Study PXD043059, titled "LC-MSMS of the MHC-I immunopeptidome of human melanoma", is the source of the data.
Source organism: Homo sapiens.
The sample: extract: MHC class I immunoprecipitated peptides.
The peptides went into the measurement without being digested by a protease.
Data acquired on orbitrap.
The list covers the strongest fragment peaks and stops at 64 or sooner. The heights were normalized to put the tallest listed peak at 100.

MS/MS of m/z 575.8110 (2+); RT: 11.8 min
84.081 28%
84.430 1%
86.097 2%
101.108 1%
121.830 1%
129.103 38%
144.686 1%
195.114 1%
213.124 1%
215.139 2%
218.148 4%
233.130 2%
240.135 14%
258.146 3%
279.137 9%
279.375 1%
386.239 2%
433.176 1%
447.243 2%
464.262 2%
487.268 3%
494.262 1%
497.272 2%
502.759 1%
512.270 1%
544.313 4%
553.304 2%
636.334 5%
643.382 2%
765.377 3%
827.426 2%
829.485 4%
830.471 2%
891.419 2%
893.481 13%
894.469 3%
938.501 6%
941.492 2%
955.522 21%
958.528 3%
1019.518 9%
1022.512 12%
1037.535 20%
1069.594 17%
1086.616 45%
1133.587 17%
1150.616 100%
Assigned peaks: {"immonium K-NH3": 84.08, "immonium L/I": 86.10, "a1": 101.11, "y2-CH4SO": 215.14, "b2-H2O": 240.14, "b2": 258.15, "y2": 279.14, "b3": 386.24, "y7++": 447.24, "b4-H2O": 497.27, "y8-H2O++": 502.76, "y5": 636.33, "b5": 643.38, "y6": 765.38, "y7": 893.48, "b8-CH4SO": 955.52, "b8": 1019.52, "y8": 1022.51, "precursor": 1150.62}
Top hit: KEKEKTQM(+15.99)I 99%
Modifications: oxidation on M8; Formula: C48H87N13O17S; Monoisotopic mass: 1149.6064 Da; Intensity explained: 55%; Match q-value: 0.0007; Neutral mass: 1149.607 Da